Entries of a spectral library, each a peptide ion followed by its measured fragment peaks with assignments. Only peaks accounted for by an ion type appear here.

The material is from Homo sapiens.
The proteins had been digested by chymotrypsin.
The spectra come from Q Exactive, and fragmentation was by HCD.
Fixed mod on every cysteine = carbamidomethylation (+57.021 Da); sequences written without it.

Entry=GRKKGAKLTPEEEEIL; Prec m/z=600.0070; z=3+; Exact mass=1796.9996
# peak_mz,norm. int. %,label
940.607,4,b9
922.591,2,b9-H2O
839.555,1,b8
833.959,19,b15 2+
824.957,3,b15-H2O 2+
777.417,100,b14 2+
768.412,12,b14-H2O 2+
712.895,25,b13 2+
703.890,3,b13-H2O 2+
648.375,13,b12 2+
639.369,2,b12-H2O 2+
614.229,3,int(PEEEE)
583.854,6,b11 2+
485.189,2,int(PEEE)
470.806,5,b9 2+
470.318,1,b4
388.134,1,int(EEE)
370.123,1,int(EEE-H2O)
356.145,3,int(PEE)
259.092,4,int(EE)
245.186,9,y2
241.081,3,int(EE-H2O)
227.102,4,int(PE)
215.139,1,int(LT)
199.108,3,int(TP)
132.102,19,y1
END
Reliability: confident

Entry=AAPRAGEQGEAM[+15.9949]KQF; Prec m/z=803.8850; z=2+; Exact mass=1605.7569
# peak_mz,norm. int. %,label
1313.626,25,b13
1249.627,21,b13-CH4SO
1185.532,39,b12
1121.534,18,b12-CH4SO
1038.494,33,b11
1010.504,8,a11
967.458,33,b10
838.414,5,b9
795.373,31,parent-NH3 2+
794.877,12,parent-H2O 2+
781.391,16,b8
771.886,100,parent-CH4SO 2+
763.377,22,b8-H2O
732.850,19,y13 2+
724.338,5,y13-NH3 2+
721.345,60,b14 2+
712.340,33,b14-H2O 2+
700.848,8,y13-CH4SO 2+
657.319,10,b13 2+
653.335,15,b7
640.314,8,y5
593.270,5,b12 2+
569.272,5,y4
519.752,9,b11 2+
484.230,8,b10 2+
475.233,13,int(AM[+15.9949]KQ)
422.239,24,y3
396.234,6,b4
347.173,5,int(AM[+15.9949]K)
294.144,16,y2
277.117,16,y2-NH3
276.135,34,y2-H2O
219.079,5,int(AM[+15.9949])
212.140,9,a3
END
Reliability: confident

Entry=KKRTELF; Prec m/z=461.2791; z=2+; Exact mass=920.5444
# peak_mz,norm. int. %,label
793.456,67,y6
776.434,3,y6-NH3
756.473,32,b6
739.447,13,b6-NH3
728.478,10,a6
665.361,26,y5
643.387,29,b5
626.361,14,b5-NH3
615.395,4,a5
515.293,2,int(KRTE)
452.767,75,parent-NH3 2+
452.274,20,parent-H2O 2+
413.300,4,b3
408.210,5,y3
378.740,100,b6 2+
370.227,50,b6-NH3 2+
369.736,8,b6-H2O 2+
322.197,13,b5 2+
313.685,11,b5-NH3 2+
313.193,3,b5-H2O 2+
279.171,16,y2
166.086,64,y1
120.081,47,F immonium
END
Reliability: confident

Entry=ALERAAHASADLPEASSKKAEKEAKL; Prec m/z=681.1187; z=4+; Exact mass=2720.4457
# peak_mz,norm. int. %,label
1515.845,6,y14
1206.623,13,b12
1093.540,11,b11
987.031,17,y19 2+
951.512,38,y18 2+
916.548,11,y8
907.995,17,y17 2+
872.479,17,y16 2+
821.429,11,b24 3+
814.964,17,y15 2+
788.451,11,y7
758.422,59,y14 2+
752.382,6,b15 2+
749.409,31,b7
717.358,9,b14 2+ isotope
716.863,8,b14 2+
677.116,43,parent-NH3 4+ isotope
676.865,44,parent-NH3 4+
676.616,35,parent-H2O 4+
645.373,12,y12 2+
612.346,25,b6
603.814,33,b12 2+
588.369,5,y5
547.273,100,b11 2+
538.267,6,b11-H2O 2+
505.950,9,y14 3+
489.759,10,b10 2+
480.754,14,b10-H2O 2+
454.241,33,b9 2+
445.235,14,b9-H2O 2+
410.724,58,b8 2+
375.206,83,b7 2+
345.139,5,int(ASAD)
331.234,13,y3
274.104,7,int(SAD)
260.197,17,y2
227.102,7,int(PE)
200.139,8,int(KA)
185.128,8,b2
157.134,8,a2
END
Reliability: confident